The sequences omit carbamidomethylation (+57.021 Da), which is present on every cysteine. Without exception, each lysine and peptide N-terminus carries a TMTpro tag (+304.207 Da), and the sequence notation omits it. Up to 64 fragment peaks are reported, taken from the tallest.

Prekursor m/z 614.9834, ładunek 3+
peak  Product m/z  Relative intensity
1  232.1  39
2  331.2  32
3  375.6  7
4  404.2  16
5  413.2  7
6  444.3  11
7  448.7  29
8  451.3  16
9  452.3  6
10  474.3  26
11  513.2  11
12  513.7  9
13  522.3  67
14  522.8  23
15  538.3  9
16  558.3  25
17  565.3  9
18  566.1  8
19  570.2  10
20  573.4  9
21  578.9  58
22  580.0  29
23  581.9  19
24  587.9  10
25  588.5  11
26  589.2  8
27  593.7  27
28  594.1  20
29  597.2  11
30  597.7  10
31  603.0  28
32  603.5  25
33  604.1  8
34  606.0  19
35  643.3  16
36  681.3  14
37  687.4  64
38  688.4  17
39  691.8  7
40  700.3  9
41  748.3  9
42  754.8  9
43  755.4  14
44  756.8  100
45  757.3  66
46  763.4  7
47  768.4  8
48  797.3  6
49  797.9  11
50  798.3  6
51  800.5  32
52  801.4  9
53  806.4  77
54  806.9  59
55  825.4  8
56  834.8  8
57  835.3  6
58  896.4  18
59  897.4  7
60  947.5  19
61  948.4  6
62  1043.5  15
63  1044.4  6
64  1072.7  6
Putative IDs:
  DFNSGAM(ox)IENIVGR | 0.99
PTMs: oxidation on M7 | Monoisotopic mass: 1841.9266 Da | Mass error: +0.9 ppm | Matched intensity: 56% | Bonds covered: 11 of 13 | Taxon: Streptomyces formicae
Marked peaks:
232.1	y2
331.2	y3
444.3	y4
474.3	y8^2+
522.3	b7^2+
538.3	y10^2+
558.3	y5
578.9	b8^2+
581.9	y11^2+
643.3	b9^2+
681.3	b3
687.4	y6
688.4	y6 13C
700.3	b10^2+
756.8	b11^2+
768.4	b4
800.5	y7
801.4	y7 13C
806.4	b12^2+
825.4	b5
834.8	b13^2+
896.4	b6
897.4	b6 13C
947.5	y8
948.4	y8 13C
1043.5	b7
1044.4	b7 13C

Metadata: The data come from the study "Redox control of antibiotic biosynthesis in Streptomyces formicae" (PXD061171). The material is from Streptomyces formicae. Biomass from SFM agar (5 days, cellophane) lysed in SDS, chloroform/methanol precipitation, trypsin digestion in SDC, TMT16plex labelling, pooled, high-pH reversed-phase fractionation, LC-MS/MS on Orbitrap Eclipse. Sample conditions: material: whole-cell biomass; medium: SFM agar; time: 5 days growth. The protein sample was treated with trypsin for digestion. Spectra were recorded on Orbitrap Eclipse using CID fragmentation. Fragment masses are of low resolution, good to about 0.5 m/z.